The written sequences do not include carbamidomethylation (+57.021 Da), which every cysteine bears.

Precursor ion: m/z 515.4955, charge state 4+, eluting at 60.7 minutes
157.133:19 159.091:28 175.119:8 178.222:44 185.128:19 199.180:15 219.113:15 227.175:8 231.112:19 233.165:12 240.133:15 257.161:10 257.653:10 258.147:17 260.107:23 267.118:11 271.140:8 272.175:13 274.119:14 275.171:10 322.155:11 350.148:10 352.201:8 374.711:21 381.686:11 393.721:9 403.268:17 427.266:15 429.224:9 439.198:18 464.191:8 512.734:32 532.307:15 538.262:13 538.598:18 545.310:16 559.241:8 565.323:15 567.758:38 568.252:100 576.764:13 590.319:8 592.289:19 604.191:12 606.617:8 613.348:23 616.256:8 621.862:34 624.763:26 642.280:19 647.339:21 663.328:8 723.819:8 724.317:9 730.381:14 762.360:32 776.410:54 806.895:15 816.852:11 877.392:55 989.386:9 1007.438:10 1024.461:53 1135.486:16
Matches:
  LAK(gg)WYMQFDDDEKQK (prob. 0.99)
Chemical formula: C92H135N23O29S
Precursor mass error: +0.6 ppm
Matched intensity: 64%
Cleavages seen: 12 of 14
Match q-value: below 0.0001
Protein's organism: Homo sapiens
Residues whose order the peaks leave open: L1-A2, Q14-K15
Labelled peaks: y2 (275.171); y3 (403.268); y4 (532.307); y5 (647.339); y6 (762.360); y6^2+ (381.686); y7 (877.392); y7^2+ (439.198); y8 (1024.461); y8^2+ (512.734); y9^2+ (576.764); y10^2+ (642.280); y11^2+ (723.819); y12^2+ (816.852); b2 (185.128); b3 (427.266); b4 (613.348); b5 (776.410); y2-H2O (257.161); y2-NH3 (258.147); y4-H2O^2+ (257.653); y8-NH3 (1007.438); y9-NH3 (1135.486); y9-H2O^2+ (567.758); y9-NH3^2+ (568.252); a2 (157.133); int(MQ) (260.107); int(WY-CO) (322.155); int(WY) (350.148); int(K(gg)W) (429.224); int(K(gg)WY) (592.289); int(AK(gg)WY) (663.328); W immonium (159.091); y11^2+ M+1 (724.317)

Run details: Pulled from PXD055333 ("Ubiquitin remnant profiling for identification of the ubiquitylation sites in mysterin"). organism=Homo sapiens. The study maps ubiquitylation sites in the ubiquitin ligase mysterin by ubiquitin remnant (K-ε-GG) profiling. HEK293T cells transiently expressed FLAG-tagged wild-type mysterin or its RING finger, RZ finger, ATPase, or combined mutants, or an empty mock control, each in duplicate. Recorded for this sample: strain: HEK293T; material: cells; genotype: mysterin RING finger mutant (H4014N) overexpression; extract: K-ε-GG ubiquitin remnant peptide enrichment. Proteolysis was carried out with trypsin. The mass spectrometer used was Orbitrap Fusion Lumos, with HCD as the fragmentation method.